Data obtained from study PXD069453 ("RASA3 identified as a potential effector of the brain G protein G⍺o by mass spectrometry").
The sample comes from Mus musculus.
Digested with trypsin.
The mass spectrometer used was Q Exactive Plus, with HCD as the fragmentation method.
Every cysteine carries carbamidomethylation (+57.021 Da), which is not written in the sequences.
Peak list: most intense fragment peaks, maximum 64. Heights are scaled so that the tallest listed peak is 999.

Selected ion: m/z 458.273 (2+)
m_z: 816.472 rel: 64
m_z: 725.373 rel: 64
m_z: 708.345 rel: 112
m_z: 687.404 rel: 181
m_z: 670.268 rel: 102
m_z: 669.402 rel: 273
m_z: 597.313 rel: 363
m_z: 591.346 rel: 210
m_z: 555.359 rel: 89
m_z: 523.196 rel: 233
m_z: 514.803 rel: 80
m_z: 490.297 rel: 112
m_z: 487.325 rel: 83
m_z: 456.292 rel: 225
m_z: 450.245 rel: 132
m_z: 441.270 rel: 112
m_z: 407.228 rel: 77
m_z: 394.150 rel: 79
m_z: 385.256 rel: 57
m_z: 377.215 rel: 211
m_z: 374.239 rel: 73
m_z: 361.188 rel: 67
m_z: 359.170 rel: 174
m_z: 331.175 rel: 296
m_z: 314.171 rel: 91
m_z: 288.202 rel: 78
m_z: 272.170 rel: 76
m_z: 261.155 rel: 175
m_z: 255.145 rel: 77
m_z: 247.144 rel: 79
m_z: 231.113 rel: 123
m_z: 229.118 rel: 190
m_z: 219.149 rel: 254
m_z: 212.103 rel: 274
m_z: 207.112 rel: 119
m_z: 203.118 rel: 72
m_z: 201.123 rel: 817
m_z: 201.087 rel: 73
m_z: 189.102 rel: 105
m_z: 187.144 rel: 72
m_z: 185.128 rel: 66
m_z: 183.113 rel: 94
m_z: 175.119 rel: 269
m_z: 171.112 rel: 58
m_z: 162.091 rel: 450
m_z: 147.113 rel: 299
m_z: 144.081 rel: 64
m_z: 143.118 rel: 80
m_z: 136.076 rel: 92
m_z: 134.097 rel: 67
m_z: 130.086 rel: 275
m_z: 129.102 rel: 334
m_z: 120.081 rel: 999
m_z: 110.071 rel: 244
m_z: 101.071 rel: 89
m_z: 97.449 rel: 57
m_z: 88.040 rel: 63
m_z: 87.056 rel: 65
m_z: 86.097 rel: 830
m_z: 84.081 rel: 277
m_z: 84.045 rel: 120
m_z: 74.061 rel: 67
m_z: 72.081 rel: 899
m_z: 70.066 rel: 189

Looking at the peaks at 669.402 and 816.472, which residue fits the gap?
The interval measures 147.070 and matches phenylalanine (F), residue mass 147.068.

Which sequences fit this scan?
* VFNVAIPR | near certain, 99%

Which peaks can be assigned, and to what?
mz,ion
120.08,imm F
72.08,imm V
86.10,imm L/I
669.40,y6
175.12,y1
219.15,a2
456.29,y4
70.07,imm P
555.36,y5
247.14,b2
255.15,y2-NH3
272.17,y2
361.19,b3
87.06,imm N
816.47,y7
385.26,y3

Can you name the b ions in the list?
b2 and b3.